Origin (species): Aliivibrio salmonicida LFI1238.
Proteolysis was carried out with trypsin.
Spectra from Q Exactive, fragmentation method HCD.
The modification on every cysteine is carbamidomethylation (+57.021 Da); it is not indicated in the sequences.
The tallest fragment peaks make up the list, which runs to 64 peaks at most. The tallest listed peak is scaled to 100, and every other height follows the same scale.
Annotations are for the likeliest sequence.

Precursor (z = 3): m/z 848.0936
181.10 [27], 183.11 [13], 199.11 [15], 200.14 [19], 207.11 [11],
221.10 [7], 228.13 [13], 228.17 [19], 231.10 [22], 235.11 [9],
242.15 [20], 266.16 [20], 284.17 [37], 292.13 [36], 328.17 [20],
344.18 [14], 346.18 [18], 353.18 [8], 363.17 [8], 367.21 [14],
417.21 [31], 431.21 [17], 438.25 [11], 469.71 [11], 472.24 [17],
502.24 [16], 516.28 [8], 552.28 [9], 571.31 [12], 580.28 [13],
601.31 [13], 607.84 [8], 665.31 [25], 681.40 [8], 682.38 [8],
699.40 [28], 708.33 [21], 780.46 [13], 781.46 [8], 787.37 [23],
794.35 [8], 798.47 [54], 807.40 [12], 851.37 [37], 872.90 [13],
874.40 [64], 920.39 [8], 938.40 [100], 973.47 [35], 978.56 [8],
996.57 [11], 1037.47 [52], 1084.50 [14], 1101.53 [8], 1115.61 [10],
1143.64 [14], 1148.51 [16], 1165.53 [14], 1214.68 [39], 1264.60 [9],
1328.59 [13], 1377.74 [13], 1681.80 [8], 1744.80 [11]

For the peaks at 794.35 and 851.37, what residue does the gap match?
The match is glycine (G): gap 57.02, residue mass 57.02.

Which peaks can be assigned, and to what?
y2	284.17
y3	431.21
y4	502.24
y5	665.31
y6	794.35
y7	851.37
y8	938.40
y8^2+	469.71
y9	1037.47
y10	1165.53
y11	1328.59
y15	1744.80
y15^2+	872.90
b2	228.17
b6	699.40
b7	798.47
b9	996.57
b10	1143.64
b11	1214.68
b11^2+	607.84
b12	1377.74
y2-H2O	266.16
y3-CH4SO	367.21
y4-CH4SO	438.25
y5-CH4SO	601.31
y7-CH4SO	787.37
y8-CH4SO	874.40
y8-H2O	920.39
y9-CH4SO	973.47
y10-CH4SO	1101.53
y10-NH3	1148.51
y11-CH4SO	1264.60
b6-H2O	681.40
b6-NH3	682.38
b7-H2O	780.46
b9-H2O	978.56
int PT-H2O	181.10
int PT	199.11
int QV-CO	200.14
int AY-CO	207.11
int QV	228.13
int TE	231.10
int AY	235.11
int LQ	242.15
int YQ	292.13
int PTF-H2O	328.17
int TEL	344.18
int PTF	346.18
int AYQ	363.17
int PTFA	417.21
int TELQ	472.24
int PTFAY	580.28
int PTFAYQ	708.33

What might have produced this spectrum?
* VKTELQVPTFAYQVSGEYAM(ox)HK - secure